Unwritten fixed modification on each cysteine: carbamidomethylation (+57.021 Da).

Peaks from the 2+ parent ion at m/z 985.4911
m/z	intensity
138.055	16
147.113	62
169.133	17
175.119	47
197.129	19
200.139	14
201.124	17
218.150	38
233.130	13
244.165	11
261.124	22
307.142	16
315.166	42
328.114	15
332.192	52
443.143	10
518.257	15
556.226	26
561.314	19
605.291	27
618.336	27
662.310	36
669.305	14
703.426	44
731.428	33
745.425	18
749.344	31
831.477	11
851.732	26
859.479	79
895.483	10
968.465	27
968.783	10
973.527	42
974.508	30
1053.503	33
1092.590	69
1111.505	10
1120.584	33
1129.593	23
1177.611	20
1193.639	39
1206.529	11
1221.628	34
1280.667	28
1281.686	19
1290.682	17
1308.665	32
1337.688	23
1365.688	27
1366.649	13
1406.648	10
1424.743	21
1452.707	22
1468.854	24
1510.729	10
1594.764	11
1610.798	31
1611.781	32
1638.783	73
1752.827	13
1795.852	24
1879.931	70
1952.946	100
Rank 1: RVTGFGLQNFTSGSGENAK (0.99)
Modifications: none
Calculated mass: 1968.9654 Da
Precursor error: +1.2 ppm
Bond coverage: 13 of 18
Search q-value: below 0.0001
Protein match: LLGL domain-containing protein (A0A5K4FD99)
Precursor neutral mass: 1968.968 Da
Residues whose order the peaks leave open: R1-F5, G15-E16
Marked peaks:
138.055	16	unassigned
147.113	62	y1
169.133	17	unassigned
175.119	47	unassigned
197.129	19	unassigned
200.139	14	y2-H2O
201.124	17	y2-NH3
218.150	38	y2
233.130	13	unassigned
244.165	11	unassigned
261.124	22	unassigned
307.142	16	unassigned
315.166	42	y3-NH3
328.114	15	unassigned
332.192	52	y3
443.143	10	unassigned
518.257	15	y5
556.226	26	unassigned
561.314	19	b5
605.291	27	y6
618.336	27	b6
662.310	36	y7
669.305	14	unassigned
703.426	44	a7
731.428	33	b7
745.425	18	unassigned
749.344	31	y8
831.477	11	a8
851.732	26	unassigned
859.479	79	b8
895.483	10	unassigned
968.465	27	unassigned
968.783	10	unassigned
973.527	42	b9
974.508	30	unassigned
1053.503	33	unassigned
1092.590	69	a10
1111.505	10	y11
1120.584	33	b10
1129.593	23	unassigned
1177.611	20	unassigned
1193.639	39	a11
1206.529	11	unassigned
1221.628	34	b11
1280.667	28	a12
1281.686	19	unassigned
1290.682	17	unassigned
1308.665	32	b12
1337.688	23	a13
1365.688	27	b13
1366.649	13	unassigned
1406.648	10	unassigned
1424.743	21	unassigned
1452.707	22	b14
1468.854	24	unassigned
1510.729	10	unassigned
1594.764	11	unassigned
1610.798	31	a16
1611.781	32	unassigned
1638.783	73	b16
1752.827	13	b17
1795.852	24	y18-H2O
1879.931	70	unassigned
1952.946	100	unassigned

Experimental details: The sample was taken from Schistosoma mansoni. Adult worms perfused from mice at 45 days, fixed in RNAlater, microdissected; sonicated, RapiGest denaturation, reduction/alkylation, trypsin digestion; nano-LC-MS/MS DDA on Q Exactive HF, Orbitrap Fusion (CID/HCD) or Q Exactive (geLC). Proteolytic enzyme: trypsin.